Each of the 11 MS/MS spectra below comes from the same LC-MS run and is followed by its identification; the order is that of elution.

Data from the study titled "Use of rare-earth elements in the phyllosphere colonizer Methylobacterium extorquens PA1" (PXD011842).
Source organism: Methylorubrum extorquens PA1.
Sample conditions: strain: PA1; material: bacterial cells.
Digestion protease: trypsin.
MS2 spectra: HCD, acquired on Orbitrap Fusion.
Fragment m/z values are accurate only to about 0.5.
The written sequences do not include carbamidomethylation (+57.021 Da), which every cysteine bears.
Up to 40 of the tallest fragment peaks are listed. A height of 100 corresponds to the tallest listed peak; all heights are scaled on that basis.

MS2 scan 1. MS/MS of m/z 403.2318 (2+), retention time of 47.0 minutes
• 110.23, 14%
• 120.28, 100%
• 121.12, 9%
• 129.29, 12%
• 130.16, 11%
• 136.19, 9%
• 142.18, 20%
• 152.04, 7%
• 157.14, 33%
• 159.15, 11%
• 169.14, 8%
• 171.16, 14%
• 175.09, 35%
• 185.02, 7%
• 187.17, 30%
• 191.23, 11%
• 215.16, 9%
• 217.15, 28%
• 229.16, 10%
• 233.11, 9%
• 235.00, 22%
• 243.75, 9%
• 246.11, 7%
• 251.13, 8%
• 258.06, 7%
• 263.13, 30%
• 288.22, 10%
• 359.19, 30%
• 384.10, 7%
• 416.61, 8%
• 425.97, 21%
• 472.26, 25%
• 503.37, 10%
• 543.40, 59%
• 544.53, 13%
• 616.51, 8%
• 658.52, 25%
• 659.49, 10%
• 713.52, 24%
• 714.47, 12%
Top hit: FDALLAR
Posterior probability: 99%
Peak assignments:
• 110.23, 14% [unknown]
• 120.28, 100% [unknown]
• 121.12, 9% [unknown]
• 129.29, 12% [unknown]
• 130.16, 11% [unknown]
• 136.19, 9% [unknown]
• 142.18, 20% [unknown]
• 152.04, 7% [unknown]
• 157.14, 33% [y1-18]
• 159.15, 11% [unknown]
• 169.14, 8% [unknown]
• 171.16, 14% [unknown]
• 175.09, 35% [y1]
• 185.02, 7% [unknown]
• 187.17, 30% [unknown]
• 191.23, 11% [unknown]
• 215.16, 9% [unknown]
• 217.15, 28% [unknown]
• 229.16, 10% [y2-17]
• 233.11, 9% [unknown]
• 235.00, 22% [unknown]
• 243.75, 9% [unknown]
• 246.11, 7% [y2]
• 251.13, 8% [unknown]
• 258.06, 7% [unknown]
• 263.13, 30% [b2]
• 288.22, 10% [unknown]
• 359.19, 30% [y3]
• 384.10, 7% [unknown]
• 416.61, 8% [unknown]
• 425.97, 21% [unknown]
• 472.26, 25% [y4]
• 503.37, 10% [unknown]
• 543.40, 59% [y5]
• 544.53, 13% [y5 iso1]
• 616.51, 8% [unknown]
• 658.52, 25% [y6]
• 659.49, 10% [y6 iso1]
• 713.52, 24% [unknown]
• 714.47, 12% [unknown]

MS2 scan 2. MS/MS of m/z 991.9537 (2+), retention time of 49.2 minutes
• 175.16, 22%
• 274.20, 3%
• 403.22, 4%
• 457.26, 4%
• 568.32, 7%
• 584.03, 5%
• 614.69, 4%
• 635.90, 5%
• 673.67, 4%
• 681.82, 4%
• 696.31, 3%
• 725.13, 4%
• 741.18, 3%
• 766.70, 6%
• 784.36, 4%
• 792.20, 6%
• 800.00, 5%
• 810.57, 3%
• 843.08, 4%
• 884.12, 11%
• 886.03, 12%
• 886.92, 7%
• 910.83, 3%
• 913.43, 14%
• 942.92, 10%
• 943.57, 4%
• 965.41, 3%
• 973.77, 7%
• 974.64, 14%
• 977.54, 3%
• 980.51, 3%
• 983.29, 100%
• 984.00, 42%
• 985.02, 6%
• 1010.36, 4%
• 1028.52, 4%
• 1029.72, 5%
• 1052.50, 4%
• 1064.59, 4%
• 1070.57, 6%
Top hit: QYAGFSTAEDSNAFYRR
Posterior probability: 90%
Peak assignments:
• 175.16, 22% [y1]
• 274.20, 3% [b2-18]
• 403.22, 4% [b4-17]
• 457.26, 4% [unknown]
• 568.32, 7% [unknown]
• 584.03, 5% [unknown]
• 614.69, 4% [unknown]
• 635.90, 5% [unknown]
• 673.67, 4% [unknown]
• 681.82, 4% [unknown]
• 696.31, 3% [unknown]
• 725.13, 4% [unknown]
• 741.18, 3% [unknown]
• 766.70, 6% [unknown]
• 784.36, 4% [unknown]
• 792.20, 6% [unknown]
• 800.00, 5% [unknown]
• 810.57, 3% [unknown]
• 843.08, 4% [unknown]
• 884.12, 11% [unknown]
• 886.03, 12% [unknown]
• 886.92, 7% [unknown]
• 910.83, 3% [unknown]
• 913.43, 14% [y7]
• 942.92, 10% [unknown]
• 943.57, 4% [unknown]
• 965.41, 3% [unknown]
• 973.77, 7% [unknown]
• 974.64, 14% [unknown]
• 977.54, 3% [unknown]
• 980.51, 3% [unknown]
• 983.29, 100% [p-18^2+]
• 984.00, 42% [unknown]
• 985.02, 6% [unknown]
• 1010.36, 4% [unknown]
• 1028.52, 4% [y8]
• 1029.72, 5% [unknown]
• 1052.50, 4% [b10-18]
• 1064.59, 4% [unknown]
• 1070.57, 6% [b10]

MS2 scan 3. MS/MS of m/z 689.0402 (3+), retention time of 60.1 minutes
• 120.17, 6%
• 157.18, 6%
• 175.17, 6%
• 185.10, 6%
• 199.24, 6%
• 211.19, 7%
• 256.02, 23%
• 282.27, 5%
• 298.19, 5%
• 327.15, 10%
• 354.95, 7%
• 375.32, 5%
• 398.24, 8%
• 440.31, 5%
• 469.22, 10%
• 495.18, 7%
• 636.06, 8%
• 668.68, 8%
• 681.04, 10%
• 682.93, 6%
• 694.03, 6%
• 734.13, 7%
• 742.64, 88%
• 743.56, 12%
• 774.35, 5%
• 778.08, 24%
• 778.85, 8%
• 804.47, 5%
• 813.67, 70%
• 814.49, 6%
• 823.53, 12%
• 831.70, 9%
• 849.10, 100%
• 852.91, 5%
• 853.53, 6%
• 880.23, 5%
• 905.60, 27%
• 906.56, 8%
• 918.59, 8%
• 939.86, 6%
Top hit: AAILAAAPGAEEIGDRAEAIR
Posterior probability: 90%
Peak assignments:
• 120.17, 6% [unknown]
• 157.18, 6% [y1-18]
• 175.17, 6% [y1]
• 185.10, 6% [unknown]
• 199.24, 6% [unknown]
• 211.19, 7% [unknown]
• 256.02, 23% [b3]
• 282.27, 5% [unknown]
• 298.19, 5% [unknown]
• 327.15, 10% [unknown]
• 354.95, 7% [unknown]
• 375.32, 5% [unknown]
• 398.24, 8% [unknown]
• 440.31, 5% [b5]
• 469.22, 10% [b11^2+]
• 495.18, 7% [unknown]
• 636.06, 8% [unknown]
• 668.68, 8% [unknown]
• 681.04, 10% [unknown]
• 682.93, 6% [unknown]
• 694.03, 6% [y13^2+]
• 734.13, 7% [unknown]
• 742.64, 88% [y14^2+]
• 743.56, 12% [unknown]
• 774.35, 5% [unknown]
• 778.08, 24% [y15^2+]
• 778.85, 8% [unknown]
• 804.47, 5% [y16-18^2+]
• 813.67, 70% [y16^2+]
• 814.49, 6% [unknown]
• 823.53, 12% [unknown]
• 831.70, 9% [unknown]
• 849.10, 100% [y17^2+]
• 852.91, 5% [unknown]
• 853.53, 6% [unknown]
• 880.23, 5% [unknown]
• 905.60, 27% [y18^2+]
• 906.56, 8% [unknown]
• 918.59, 8% [b11-18]
• 939.86, 6% [unknown]

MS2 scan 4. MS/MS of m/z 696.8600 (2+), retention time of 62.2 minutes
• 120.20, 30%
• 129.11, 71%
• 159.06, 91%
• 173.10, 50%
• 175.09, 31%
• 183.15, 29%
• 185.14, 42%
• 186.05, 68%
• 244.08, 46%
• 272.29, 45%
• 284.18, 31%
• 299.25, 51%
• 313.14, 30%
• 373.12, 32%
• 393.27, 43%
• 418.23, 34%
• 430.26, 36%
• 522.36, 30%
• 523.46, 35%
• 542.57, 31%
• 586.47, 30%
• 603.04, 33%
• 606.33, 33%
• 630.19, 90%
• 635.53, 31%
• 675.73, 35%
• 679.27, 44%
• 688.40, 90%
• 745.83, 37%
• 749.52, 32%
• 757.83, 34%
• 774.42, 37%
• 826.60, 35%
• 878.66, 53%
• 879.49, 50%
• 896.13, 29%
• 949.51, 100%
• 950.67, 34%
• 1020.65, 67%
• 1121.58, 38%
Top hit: SALTAAENLEFAR
Posterior probability: 99%
Peak assignments:
• 120.20, 30% [imm(F)]
• 129.11, 71% [unknown]
• 159.06, 91% [b2]
• 173.10, 50% [unknown]
• 175.09, 31% [y1]
• 183.15, 29% [unknown]
• 185.14, 42% [unknown]
• 186.05, 68% [unknown]
• 244.08, 46% [a3]
• 272.29, 45% [b3]
• 284.18, 31% [unknown]
• 299.25, 51% [unknown]
• 313.14, 30% [unknown]
• 373.12, 32% [b4]
• 393.27, 43% [y3]
• 418.23, 34% [unknown]
• 430.26, 36% [unknown]
• 522.36, 30% [y4]
• 523.46, 35% [unknown]
• 542.57, 31% [unknown]
• 586.47, 30% [unknown]
• 603.04, 33% [unknown]
• 606.33, 33% [unknown]
• 630.19, 90% [unknown]
• 635.53, 31% [y5]
• 675.73, 35% [unknown]
• 679.27, 44% [unknown]
• 688.40, 90% [unknown]
• 745.83, 37% [unknown]
• 749.52, 32% [y6]
• 757.83, 34% [unknown]
• 774.42, 37% [unknown]
• 826.60, 35% [unknown]
• 878.66, 53% [y7]
• 879.49, 50% [unknown]
• 896.13, 29% [unknown]
• 949.51, 100% [y8]
• 950.67, 34% [y8 iso1]
• 1020.65, 67% [y9]
• 1121.58, 38% [y10]

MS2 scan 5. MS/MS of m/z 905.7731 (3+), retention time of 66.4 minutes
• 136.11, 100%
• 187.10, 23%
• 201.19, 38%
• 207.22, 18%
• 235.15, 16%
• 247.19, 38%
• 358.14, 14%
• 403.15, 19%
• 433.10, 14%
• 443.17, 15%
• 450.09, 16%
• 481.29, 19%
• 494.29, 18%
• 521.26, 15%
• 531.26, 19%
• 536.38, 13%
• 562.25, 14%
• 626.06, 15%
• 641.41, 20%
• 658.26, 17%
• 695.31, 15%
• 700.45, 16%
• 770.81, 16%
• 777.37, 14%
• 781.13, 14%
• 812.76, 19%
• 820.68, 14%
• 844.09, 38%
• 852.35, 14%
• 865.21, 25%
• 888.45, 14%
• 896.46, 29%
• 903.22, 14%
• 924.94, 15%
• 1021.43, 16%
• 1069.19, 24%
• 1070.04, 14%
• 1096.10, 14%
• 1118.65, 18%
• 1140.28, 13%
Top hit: YAQSVGPAVNGAVTHPGGAGETNVYADI
Posterior probability: 90%
Peak assignments:
• 136.11, 100% [imm(Y)]
• 187.10, 23% [unknown]
• 201.19, 38% [unknown]
• 207.22, 18% [a2]
• 235.15, 16% [b2]
• 247.19, 38% [y2]
• 358.14, 14% [unknown]
• 403.15, 19% [unknown]
• 433.10, 14% [unknown]
• 443.17, 15% [unknown]
• 450.09, 16% [b4]
• 481.29, 19% [y4]
• 494.29, 18% [unknown]
• 521.26, 15% [a5]
• 531.26, 19% [b5-18]
• 536.38, 13% [unknown]
• 562.25, 14% [y5-18]
• 626.06, 15% [unknown]
• 641.41, 20% [unknown]
• 658.26, 17% [b14^2+]
• 695.31, 15% [unknown]
• 700.45, 16% [unknown]
• 770.81, 16% [unknown]
• 777.37, 14% [y7-18]
• 781.13, 14% [unknown]
• 812.76, 19% [unknown]
• 820.68, 14% [unknown]
• 844.09, 38% [unknown]
• 852.35, 14% [unknown]
• 865.21, 25% [y18^2+]
• 888.45, 14% [unknown]
• 896.46, 29% [b20^2+]
• 903.22, 14% [unknown]
• 924.94, 15% [unknown]
• 1021.43, 16% [unknown]
• 1069.19, 24% [unknown]
• 1070.04, 14% [unknown]
• 1096.10, 14% [unknown]
• 1118.65, 18% [unknown]
• 1140.28, 13% [unknown]

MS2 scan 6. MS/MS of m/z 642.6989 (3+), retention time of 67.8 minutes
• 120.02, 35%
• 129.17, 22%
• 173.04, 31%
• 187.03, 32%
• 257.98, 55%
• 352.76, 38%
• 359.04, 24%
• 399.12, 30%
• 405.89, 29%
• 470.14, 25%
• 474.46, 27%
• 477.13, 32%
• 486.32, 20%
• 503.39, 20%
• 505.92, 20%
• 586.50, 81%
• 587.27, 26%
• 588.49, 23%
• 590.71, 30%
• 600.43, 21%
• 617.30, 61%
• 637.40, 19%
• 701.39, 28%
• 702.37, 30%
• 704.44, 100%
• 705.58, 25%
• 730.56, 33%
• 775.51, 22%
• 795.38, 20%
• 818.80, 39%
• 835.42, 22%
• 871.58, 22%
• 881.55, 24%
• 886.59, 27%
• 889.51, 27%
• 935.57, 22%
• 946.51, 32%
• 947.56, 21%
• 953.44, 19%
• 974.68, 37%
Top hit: EKLPGSVVAVGNAPTALFR
Posterior probability: 99%
Peak assignments:
• 120.02, 35% [imm(F)]
• 129.17, 22% [unknown]
• 173.04, 31% [unknown]
• 187.03, 32% [unknown]
• 257.98, 55% [b2]
• 352.76, 38% [y6^2+]
• 359.04, 24% [unknown]
• 399.12, 30% [unknown]
• 405.89, 29% [b8^2+]
• 470.14, 25% [unknown]
• 474.46, 27% [unknown]
• 477.13, 32% [unknown]
• 486.32, 20% [unknown]
• 503.39, 20% [unknown]
• 505.92, 20% [unknown]
• 586.50, 81% [unknown]
• 587.27, 26% [unknown]
• 588.49, 23% [unknown]
• 590.71, 30% [unknown]
• 600.43, 21% [unknown]
• 617.30, 61% [unknown]
• 637.40, 19% [unknown]
• 701.39, 28% [y14^2+]
• 702.37, 30% [unknown]
• 704.44, 100% [y6]
• 705.58, 25% [y6 iso1]
• 730.56, 33% [unknown]
• 775.51, 22% [y7]
• 795.38, 20% [unknown]
• 818.80, 39% [unknown]
• 835.42, 22% [y17^2+]
• 871.58, 22% [y8-18]
• 881.55, 24% [b9]
• 886.59, 27% [unknown]
• 889.51, 27% [y8]
• 935.57, 22% [unknown]
• 946.51, 32% [y9]
• 947.56, 21% [y9 iso1]
• 953.44, 19% [unknown]
• 974.68, 37% [unknown]

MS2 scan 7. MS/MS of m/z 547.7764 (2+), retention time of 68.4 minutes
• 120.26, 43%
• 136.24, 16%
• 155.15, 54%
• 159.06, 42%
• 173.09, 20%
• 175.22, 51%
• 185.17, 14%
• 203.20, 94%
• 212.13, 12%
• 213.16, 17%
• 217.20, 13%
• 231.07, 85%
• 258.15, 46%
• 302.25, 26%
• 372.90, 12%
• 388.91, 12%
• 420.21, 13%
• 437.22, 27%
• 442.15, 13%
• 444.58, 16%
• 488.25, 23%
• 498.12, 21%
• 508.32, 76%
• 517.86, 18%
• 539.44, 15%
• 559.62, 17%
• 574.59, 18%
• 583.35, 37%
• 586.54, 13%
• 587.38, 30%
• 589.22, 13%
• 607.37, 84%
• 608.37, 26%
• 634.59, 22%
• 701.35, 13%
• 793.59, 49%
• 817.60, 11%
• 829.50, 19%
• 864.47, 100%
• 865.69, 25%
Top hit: VMAWVAFDR
Posterior probability: 99%
Peak assignments:
• 120.26, 43% [imm(F)]
• 136.24, 16% [unknown]
• 155.15, 54% [unknown]
• 159.06, 42% [imm(W)]
• 173.09, 20% [unknown]
• 175.22, 51% [y1]
• 185.17, 14% [unknown]
• 203.20, 94% [a2]
• 212.13, 12% [unknown]
• 213.16, 17% [b2-18]
• 217.20, 13% [unknown]
• 231.07, 85% [b2]
• 258.15, 46% [unknown]
• 302.25, 26% [b3]
• 372.90, 12% [unknown]
• 388.91, 12% [unknown]
• 420.21, 13% [y3-17]
• 437.22, 27% [y3]
• 442.15, 13% [unknown]
• 444.58, 16% [unknown]
• 488.25, 23% [b4]
• 498.12, 21% [unknown]
• 508.32, 76% [y4]
• 517.86, 18% [unknown]
• 539.44, 15% [unknown]
• 559.62, 17% [unknown]
• 574.59, 18% [unknown]
• 583.35, 37% [unknown]
• 586.54, 13% [unknown]
• 587.38, 30% [b5]
• 589.22, 13% [unknown]
• 607.37, 84% [y5]
• 608.37, 26% [y5 iso1]
• 634.59, 22% [unknown]
• 701.35, 13% [unknown]
• 793.59, 49% [y6]
• 817.60, 11% [unknown]
• 829.50, 19% [unknown]
• 864.47, 100% [y7]
• 865.69, 25% [unknown]

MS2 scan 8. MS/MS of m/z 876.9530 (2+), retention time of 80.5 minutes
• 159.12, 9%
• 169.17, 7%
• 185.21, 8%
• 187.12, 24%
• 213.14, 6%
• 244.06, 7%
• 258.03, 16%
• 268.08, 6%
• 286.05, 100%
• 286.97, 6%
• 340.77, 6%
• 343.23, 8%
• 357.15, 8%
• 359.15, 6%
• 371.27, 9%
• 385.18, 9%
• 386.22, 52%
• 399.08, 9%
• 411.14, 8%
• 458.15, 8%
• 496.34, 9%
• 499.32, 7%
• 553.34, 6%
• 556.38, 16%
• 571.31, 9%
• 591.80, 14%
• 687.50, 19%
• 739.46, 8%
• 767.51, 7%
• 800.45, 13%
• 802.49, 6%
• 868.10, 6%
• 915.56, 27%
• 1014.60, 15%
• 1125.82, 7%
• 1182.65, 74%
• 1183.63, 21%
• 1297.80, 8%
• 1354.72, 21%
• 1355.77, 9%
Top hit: GEVIGDPAVDIMGLPNR
Posterior probability: 99%
Peak assignments:
• 159.12, 9% [a2]
• 169.17, 7% [b2-18]
• 185.21, 8% [unknown]
• 187.12, 24% [b2]
• 213.14, 6% [unknown]
• 244.06, 7% [unknown]
• 258.03, 16% [unknown]
• 268.08, 6% [b3-18]
• 286.05, 100% [b3]
• 286.97, 6% [unknown]
• 340.77, 6% [unknown]
• 343.23, 8% [unknown]
• 357.15, 8% [unknown]
• 359.15, 6% [unknown]
• 371.27, 9% [a4]
• 385.18, 9% [unknown]
• 386.22, 52% [y3]
• 399.08, 9% [b4]
• 411.14, 8% [unknown]
• 458.15, 8% [y8^2+]
• 496.34, 9% [unknown]
• 499.32, 7% [y4]
• 553.34, 6% [b6-18]
• 556.38, 16% [y5]
• 571.31, 9% [b6]
• 591.80, 14% [y11^2+]
• 687.50, 19% [y6]
• 739.46, 8% [b8]
• 767.51, 7% [unknown]
• 800.45, 13% [y7]
• 802.49, 6% [unknown]
• 868.10, 6% [p-18^2+]
• 915.56, 27% [y8]
• 1014.60, 15% [y9]
• 1125.82, 7% [unknown]
• 1182.65, 74% [y11]
• 1183.63, 21% [y11 iso1]
• 1297.80, 8% [y12]
• 1354.72, 21% [y13]
• 1355.77, 9% [y13 iso1]

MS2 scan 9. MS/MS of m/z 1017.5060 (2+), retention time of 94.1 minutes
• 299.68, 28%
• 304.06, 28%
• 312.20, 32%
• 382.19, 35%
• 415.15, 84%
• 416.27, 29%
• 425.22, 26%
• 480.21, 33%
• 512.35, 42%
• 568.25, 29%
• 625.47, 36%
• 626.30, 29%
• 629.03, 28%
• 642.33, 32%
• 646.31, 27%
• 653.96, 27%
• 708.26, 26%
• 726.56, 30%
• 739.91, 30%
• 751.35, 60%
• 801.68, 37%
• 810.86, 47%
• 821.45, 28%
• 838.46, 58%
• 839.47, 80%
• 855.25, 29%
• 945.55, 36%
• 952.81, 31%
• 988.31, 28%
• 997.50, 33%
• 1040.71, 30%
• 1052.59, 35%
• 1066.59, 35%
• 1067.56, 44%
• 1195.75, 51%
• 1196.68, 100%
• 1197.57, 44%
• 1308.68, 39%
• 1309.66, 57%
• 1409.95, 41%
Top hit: LADDPITLEDLSGEFGVSR
Posterior probability: 99%
Peak assignments:
• 299.68, 28% [unknown]
• 304.06, 28% [unknown]
• 312.20, 32% [unknown]
• 382.19, 35% [unknown]
• 415.15, 84% [b4]
• 416.27, 29% [b4 iso1]
• 425.22, 26% [unknown]
• 480.21, 33% [unknown]
• 512.35, 42% [b5]
• 568.25, 29% [unknown]
• 625.47, 36% [b6]
• 626.30, 29% [unknown]
• 629.03, 28% [unknown]
• 642.33, 32% [unknown]
• 646.31, 27% [unknown]
• 653.96, 27% [unknown]
• 708.26, 26% [unknown]
• 726.56, 30% [b7]
• 739.91, 30% [unknown]
• 751.35, 60% [y7]
• 801.68, 37% [unknown]
• 810.86, 47% [unknown]
• 821.45, 28% [y8-17 or b8-18]
• 838.46, 58% [y8]
• 839.47, 80% [b8]
• 855.25, 29% [unknown]
• 945.55, 36% [unknown]
• 952.81, 31% [unknown]
• 988.31, 28% [unknown]
• 997.50, 33% [unknown]
• 1040.71, 30% [unknown]
• 1052.59, 35% [unknown]
• 1066.59, 35% [y10]
• 1067.56, 44% [unknown]
• 1195.75, 51% [y11]
• 1196.68, 100% [b11]
• 1197.57, 44% [b11 iso1]
• 1308.68, 39% [y12]
• 1309.66, 57% [unknown]
• 1409.95, 41% [y13]

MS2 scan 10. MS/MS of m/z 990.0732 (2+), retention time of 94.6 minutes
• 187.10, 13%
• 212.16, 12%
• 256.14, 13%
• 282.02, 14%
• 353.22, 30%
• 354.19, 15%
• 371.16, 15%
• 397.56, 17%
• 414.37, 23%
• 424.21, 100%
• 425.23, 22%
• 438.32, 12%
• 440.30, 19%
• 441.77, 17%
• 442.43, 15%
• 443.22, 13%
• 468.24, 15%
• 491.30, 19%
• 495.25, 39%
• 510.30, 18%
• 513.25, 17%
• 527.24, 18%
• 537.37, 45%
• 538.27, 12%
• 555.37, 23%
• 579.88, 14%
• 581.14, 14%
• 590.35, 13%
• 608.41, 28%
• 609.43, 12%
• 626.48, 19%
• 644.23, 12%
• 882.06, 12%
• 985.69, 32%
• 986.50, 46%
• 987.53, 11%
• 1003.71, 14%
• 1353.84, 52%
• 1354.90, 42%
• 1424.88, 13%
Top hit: SVLAALAPSLAPGAAVVLCAK
Posterior probability: 90%
Peak assignments:
• 187.10, 13% [b2]
• 212.16, 12% [unknown]
• 256.14, 13% [unknown]
• 282.02, 14% [unknown]
• 353.22, 30% [b4-18]
• 354.19, 15% [unknown]
• 371.16, 15% [b4]
• 397.56, 17% [unknown]
• 414.37, 23% [a5]
• 424.21, 100% [b5-18]
• 425.23, 22% [b5-18 iso1]
• 438.32, 12% [unknown]
• 440.30, 19% [unknown]
• 441.77, 17% [unknown]
• 442.43, 15% [b5]
• 443.22, 13% [unknown]
• 468.24, 15% [unknown]
• 491.30, 19% [y4]
• 495.25, 39% [unknown]
• 510.30, 18% [unknown]
• 513.25, 17% [unknown]
• 527.24, 18% [unknown]
• 537.37, 45% [b6-18]
• 538.27, 12% [b6-18 iso1]
• 555.37, 23% [b6]
• 579.88, 14% [unknown]
• 581.14, 14% [unknown]
• 590.35, 13% [y5]
• 608.41, 28% [b7-18]
• 609.43, 12% [b7-18 iso1]
• 626.48, 19% [b7]
• 644.23, 12% [unknown]
• 882.06, 12% [unknown]
• 985.69, 32% [y10]
• 986.50, 46% [unknown]
• 987.53, 11% [unknown]
• 1003.71, 14% [unknown]
• 1353.84, 52% [y14]
• 1354.90, 42% [y14 iso1]
• 1424.88, 13% [y15]

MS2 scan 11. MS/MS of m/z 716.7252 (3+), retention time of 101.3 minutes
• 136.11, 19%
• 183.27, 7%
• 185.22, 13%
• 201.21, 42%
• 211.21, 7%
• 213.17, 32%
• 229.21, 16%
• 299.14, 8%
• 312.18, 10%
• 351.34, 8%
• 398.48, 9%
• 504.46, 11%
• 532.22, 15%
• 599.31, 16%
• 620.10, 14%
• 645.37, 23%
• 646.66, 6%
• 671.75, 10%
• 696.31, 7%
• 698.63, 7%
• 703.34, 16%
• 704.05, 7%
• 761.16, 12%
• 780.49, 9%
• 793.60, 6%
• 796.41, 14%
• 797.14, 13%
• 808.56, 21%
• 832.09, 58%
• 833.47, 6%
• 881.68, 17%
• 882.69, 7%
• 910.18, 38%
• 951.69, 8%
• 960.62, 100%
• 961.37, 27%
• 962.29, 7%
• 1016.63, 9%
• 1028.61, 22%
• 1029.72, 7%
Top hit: IVVPESVADPLGYYLANTVK
Posterior probability: 90%
Peak assignments:
• 136.11, 19% [imm(Y)]
• 183.27, 7% [unknown]
• 185.22, 13% [a2]
• 201.21, 42% [unknown]
• 211.21, 7% [unknown]
• 213.17, 32% [b2]
• 229.21, 16% [y2-17]
• 299.14, 8% [unknown]
• 312.18, 10% [b3]
• 351.34, 8% [unknown]
• 398.48, 9% [b8^2+]
• 504.46, 11% [b10^2+]
• 532.22, 15% [y5]
• 599.31, 16% [unknown]
• 620.10, 14% [y11^2+]
• 645.37, 23% [y6]
• 646.66, 6% [unknown]
• 671.75, 10% [unknown]
• 696.31, 7% [a7]
• 698.63, 7% [unknown]
• 703.34, 16% [unknown]
• 704.05, 7% [y13-18^2+]
• 761.16, 12% [unknown]
• 780.49, 9% [unknown]
• 793.60, 6% [unknown]
• 796.41, 14% [unknown]
• 797.14, 13% [y15-18^2+]
• 808.56, 21% [y7]
• 832.09, 58% [unknown]
• 833.47, 6% [unknown]
• 881.68, 17% [unknown]
• 882.69, 7% [unknown]
• 910.18, 38% [y17-18^2+ or b9]
• 951.69, 8% [unknown]
• 960.62, 100% [unknown]
• 961.37, 27% [unknown]
• 962.29, 7% [unknown]
• 1016.63, 9% [unknown]
• 1028.61, 22% [y9]
• 1029.72, 7% [y9 iso1]